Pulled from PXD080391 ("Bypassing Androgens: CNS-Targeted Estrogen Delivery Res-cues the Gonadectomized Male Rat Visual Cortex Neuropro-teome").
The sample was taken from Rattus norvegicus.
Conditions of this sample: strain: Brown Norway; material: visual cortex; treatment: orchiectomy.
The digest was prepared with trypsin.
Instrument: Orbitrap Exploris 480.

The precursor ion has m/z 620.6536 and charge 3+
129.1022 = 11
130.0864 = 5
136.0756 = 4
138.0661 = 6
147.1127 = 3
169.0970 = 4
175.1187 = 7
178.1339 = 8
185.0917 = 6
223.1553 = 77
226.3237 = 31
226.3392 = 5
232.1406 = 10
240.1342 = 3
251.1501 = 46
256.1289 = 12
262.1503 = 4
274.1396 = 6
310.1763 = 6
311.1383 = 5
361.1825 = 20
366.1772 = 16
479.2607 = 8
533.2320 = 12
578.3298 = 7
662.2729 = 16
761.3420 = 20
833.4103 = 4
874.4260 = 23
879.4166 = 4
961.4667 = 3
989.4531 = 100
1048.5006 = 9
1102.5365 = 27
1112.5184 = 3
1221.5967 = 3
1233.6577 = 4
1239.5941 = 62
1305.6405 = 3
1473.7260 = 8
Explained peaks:
175.1187: y1
185.0917: b2-H2O
256.1289: b3-H2O
274.1396: b3
833.4103: y7
961.4667: y8
1048.5006: y9
1305.6405: y12
1473.7260: y14
Candidates, best first: {"TTALPAASVSQTDENKAR": "90%"}
Modified residues: none
Molecular formula: C76H130N24O30
Calculated monoisotopic mass: 1858.9385 Da
Error: +0.3 ppm
Cleavages seen: 7 of 17
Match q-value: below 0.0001
Precursor neutral mass: 1858.939 Da
Further peaks fit a co-eluting peptide: HIDLVEGDEGR/2 at m/z 620.30, with y2 232.1406, b2 251.1501, y3 361.1825, b3 366.1772, b4 479.2607, y5 533.2320, b5 578.3298, y6 662.2729, y7 761.3420, y8 874.4260, b8 879.4166, y9 989.4531, y10 1102.5365